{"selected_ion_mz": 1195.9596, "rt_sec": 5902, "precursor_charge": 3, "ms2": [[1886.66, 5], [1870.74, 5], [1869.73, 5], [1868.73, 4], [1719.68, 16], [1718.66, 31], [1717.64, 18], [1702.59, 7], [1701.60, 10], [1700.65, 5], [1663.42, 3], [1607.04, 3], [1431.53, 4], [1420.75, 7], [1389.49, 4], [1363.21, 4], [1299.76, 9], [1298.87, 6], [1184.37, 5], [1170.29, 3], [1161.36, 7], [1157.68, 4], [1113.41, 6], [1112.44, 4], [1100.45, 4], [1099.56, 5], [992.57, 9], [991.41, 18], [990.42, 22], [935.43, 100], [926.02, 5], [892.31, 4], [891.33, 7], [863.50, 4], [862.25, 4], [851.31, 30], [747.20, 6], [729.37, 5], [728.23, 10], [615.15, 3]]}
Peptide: (tmt)-SVQAIYVPADDLTDPAPATTFAHLDATTVLSR [90%]
PTMs: a TMT 6/10/11-plex tag on the N-terminus
Formula: C157[13C]4H254N39[15N]O52
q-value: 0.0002
Protein: ATP synthase F(1) complex catalytic subunit beta, mitochondrial (Atp5f1b, P56480)
Position in protein: 356-387
Organism: Mus musculus
Precursor neutral mass: 3584.857 Da
Order not shown by the fragments: S1-A4, P8-D11, L12-D14, P15-A16, P17-T19, T20-A22, H23-L24, A26-R32
Explained peaks: 747.20 -> y7, 862.25 -> y8 +D, 1112.44 -> y10 +HL, 1431.53 -> y13 +TFA, 851.31 -> y16 2+ +PAT, 935.43 -> y18 2+ +PA, 1099.56 -> y21 2+ +LTD, 615.15 -> b4, 728.23 -> b5 +I, 891.33 -> b6 +Y, 990.42 -> b7 +V, 1717.64 -> b14, 729.37 -> b5 isotope, 892.31 -> b6 isotope

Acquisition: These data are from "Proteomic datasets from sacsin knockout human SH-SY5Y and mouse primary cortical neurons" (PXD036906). The sample comes from Mus musculus. The enzyme used for digestion was trypsin. Fragmentation: CID. Low-resolution MS/MS; allow 0.5 m/z on fragment masses.